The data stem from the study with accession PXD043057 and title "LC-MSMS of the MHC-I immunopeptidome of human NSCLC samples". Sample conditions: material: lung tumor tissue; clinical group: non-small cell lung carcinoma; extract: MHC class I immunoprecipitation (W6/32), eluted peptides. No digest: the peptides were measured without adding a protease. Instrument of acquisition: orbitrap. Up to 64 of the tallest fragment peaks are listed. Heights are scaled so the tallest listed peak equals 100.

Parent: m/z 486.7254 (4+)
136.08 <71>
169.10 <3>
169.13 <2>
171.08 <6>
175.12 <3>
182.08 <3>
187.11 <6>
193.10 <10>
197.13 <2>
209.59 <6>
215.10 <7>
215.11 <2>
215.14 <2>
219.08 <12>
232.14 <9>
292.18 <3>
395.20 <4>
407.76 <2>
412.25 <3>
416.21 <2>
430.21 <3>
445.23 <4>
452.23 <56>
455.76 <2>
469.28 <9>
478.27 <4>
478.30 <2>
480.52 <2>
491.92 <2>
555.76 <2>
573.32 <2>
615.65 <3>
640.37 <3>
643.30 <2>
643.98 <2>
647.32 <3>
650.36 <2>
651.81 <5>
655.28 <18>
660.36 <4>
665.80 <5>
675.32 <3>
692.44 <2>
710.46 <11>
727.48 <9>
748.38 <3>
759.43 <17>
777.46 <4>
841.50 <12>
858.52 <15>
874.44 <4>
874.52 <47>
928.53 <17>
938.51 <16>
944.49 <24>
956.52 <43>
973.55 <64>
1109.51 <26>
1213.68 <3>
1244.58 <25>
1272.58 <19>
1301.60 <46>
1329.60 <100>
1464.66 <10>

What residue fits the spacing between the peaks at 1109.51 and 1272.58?
Delta = 163.07; match: tyrosine (Y) (residue mass 163.06).

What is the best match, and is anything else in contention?
GRYYDSRPGGYGYGYGR, confident

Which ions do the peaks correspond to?
m/z 136.08: immonium Y
m/z 175.12: y(1)
m/z 215.11: y(2)-NH3
m/z 232.14: y(2)
m/z 395.20: y(3)
m/z 452.23: y(4)
m/z 655.28: b(5)
m/z 1109.51: b(10)
m/z 1244.58: a(11)
m/z 1272.58: b(11)
m/z 1301.60: a(12)
m/z 1329.60: b(12)

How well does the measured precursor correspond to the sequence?
Error +0.7 ppm vs. calculated m/z 486.7250.